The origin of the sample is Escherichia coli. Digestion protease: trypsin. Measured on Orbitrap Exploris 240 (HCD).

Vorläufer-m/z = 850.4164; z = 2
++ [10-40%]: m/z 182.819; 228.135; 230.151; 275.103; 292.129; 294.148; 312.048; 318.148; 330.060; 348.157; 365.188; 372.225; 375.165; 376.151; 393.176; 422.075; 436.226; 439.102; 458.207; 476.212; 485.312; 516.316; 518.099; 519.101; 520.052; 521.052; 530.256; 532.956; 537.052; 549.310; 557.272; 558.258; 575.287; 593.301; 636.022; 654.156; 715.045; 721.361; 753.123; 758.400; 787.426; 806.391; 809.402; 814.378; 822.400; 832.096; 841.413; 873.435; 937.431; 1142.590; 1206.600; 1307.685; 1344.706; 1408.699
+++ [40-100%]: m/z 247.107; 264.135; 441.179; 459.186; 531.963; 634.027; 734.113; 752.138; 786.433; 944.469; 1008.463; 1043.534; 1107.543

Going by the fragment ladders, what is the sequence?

The precursor at m/z 850.4164 with charge 2+ has a neutral mass of 1698.818 Da.

The y ladder begins at 19.018 (water plus a proton) and is read from the C-terminus:
y2 294.148: +275.130 = a gap, perhaps F + Q, or K + M(+15.99)
y3 365.188: +71.040 = A
y4 436.226: +71.038 = A
y5 549.310: +113.084 = L/I
y7 721.361: +172.051 = a gap, perhaps D + G
y8 822.400: +101.039 = T
y9 937.431: +115.031 = D
y10 1008.463: +71.032 = A
y11 1107.543: +99.080 = V
y12 1206.600: +99.057 = V
y14 1408.699: +202.099 = maybe T + T
From the last y ion to the whole peptide (MH+): 291.13 = a gap, perhaps Q + Y

In the b series, reading runs from the N-terminus and begins at a proton (1.007):
b2 292.129: +291.122 = a gap, perhaps Q + Y
b3 393.176: +101.047 = T
b5 593.301: +200.125 = a gap, perhaps L/I + S, or T + V

From b 393.176, y 1206.600 and the neutral mass: 101.06 = T

So far the sequence reads [gap 291.122]TTVVADT[gap 172.051]LAA[gap 275.130], with masses in place of the unread parts. L = Leu or Ile.

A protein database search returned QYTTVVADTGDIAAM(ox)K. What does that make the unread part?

291.122 Da is QY, whose residues add up to 291.122.
172.051 Da is GD, whose residues add up to 172.048.
275.130 Da is M(ox)K, whose residues add up to 275.130.
The whole peptide comes to 1698.813 Da, against 1698.818 measured.

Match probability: 0.99
Annotation: 294.148 (y2); 365.188 (y3); 436.226 (y4); 549.310 (y5); 721.361 (y7); 822.400 (y8); 937.431 (y9); 1008.463 (y10); 1107.543 (y11); 1206.600 (y12); 1408.699 (y14); 292.129 (b2); 393.176 (b3); 593.301 (b5); 230.151 (y2-CH4SO); 348.157 (y3-NH3); 372.225 (y4-CH4SO); 485.312 (y5-CH4SO); 758.400 (y8-CH4SO); 873.435 (y9-CH4SO); 944.469 (y10-CH4SO); 1043.534 (y11-CH4SO); 1344.706 (y14-CH4SO); 275.103 (b2-NH3); 375.165 (b3-H2O); 376.151 (b3-NH3); 476.212 (b4-H2O); 575.287 (b5-H2O); 264.135 (a2); 841.413 (precursor-H2O++)